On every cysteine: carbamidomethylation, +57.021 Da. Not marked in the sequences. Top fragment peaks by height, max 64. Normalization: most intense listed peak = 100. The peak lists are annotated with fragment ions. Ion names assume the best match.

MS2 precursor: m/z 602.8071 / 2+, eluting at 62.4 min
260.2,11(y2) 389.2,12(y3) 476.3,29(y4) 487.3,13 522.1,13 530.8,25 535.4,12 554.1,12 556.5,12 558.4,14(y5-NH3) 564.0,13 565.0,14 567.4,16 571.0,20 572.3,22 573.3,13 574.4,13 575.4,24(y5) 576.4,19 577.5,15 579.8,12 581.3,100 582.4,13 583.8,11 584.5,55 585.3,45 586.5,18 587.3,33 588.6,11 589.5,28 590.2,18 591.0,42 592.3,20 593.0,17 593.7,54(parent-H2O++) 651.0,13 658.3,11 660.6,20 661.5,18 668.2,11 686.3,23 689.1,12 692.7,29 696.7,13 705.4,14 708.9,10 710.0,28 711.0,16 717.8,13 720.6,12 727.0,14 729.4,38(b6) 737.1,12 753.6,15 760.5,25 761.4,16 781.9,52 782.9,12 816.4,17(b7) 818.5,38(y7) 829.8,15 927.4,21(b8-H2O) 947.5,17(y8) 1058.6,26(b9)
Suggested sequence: [Carbamyl]-TLEDQVSELK
Match confidence: probable
Modifications: carbamylation on the N-terminus
Calculated monoisotopic mass: 1203.5983 Da
Mass error: +1.1 ppm
Intensity explained: 22%
Backbone bonds with an ion: 7 of 9
Neutral mass: 1203.600 Da
Order not fixed by the main ion series: T1-L2, D4-Q5

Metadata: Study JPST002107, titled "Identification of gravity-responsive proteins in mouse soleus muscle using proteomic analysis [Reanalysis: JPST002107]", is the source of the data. Origin (species): Mus musculus. enzyme=trypsin. Note that the data were acquired on LTQ Orbitrap Elite with CID fragmentation. Expect fragment mass errors of up to 0.5 m/z.